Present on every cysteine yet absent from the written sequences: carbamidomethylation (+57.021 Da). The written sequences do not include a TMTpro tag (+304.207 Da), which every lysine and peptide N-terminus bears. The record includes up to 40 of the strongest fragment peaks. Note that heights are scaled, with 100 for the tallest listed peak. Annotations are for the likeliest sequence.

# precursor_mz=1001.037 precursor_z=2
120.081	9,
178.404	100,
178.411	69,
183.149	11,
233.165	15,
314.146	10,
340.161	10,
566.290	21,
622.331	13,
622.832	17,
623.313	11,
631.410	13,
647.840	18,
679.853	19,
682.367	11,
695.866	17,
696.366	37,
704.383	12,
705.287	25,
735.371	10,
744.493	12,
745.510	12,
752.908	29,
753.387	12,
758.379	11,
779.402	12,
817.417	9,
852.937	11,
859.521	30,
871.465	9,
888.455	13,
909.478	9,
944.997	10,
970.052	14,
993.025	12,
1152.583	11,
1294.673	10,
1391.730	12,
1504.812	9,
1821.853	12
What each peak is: 705.287 is y8, 631.410 is b3, 744.493 is b4, 859.521 is b5
Proposed peptide: NVLLDPQLVPGGGASEM
Match probability: 0.75
Next best: something unlisted 0.25

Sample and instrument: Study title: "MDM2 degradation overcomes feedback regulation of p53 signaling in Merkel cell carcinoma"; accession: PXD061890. Material from Homo sapiens was analysed. Proteins were digested with trypsin. How were the spectra acquired? On Orbitrap Fusion Lumos, using HCD.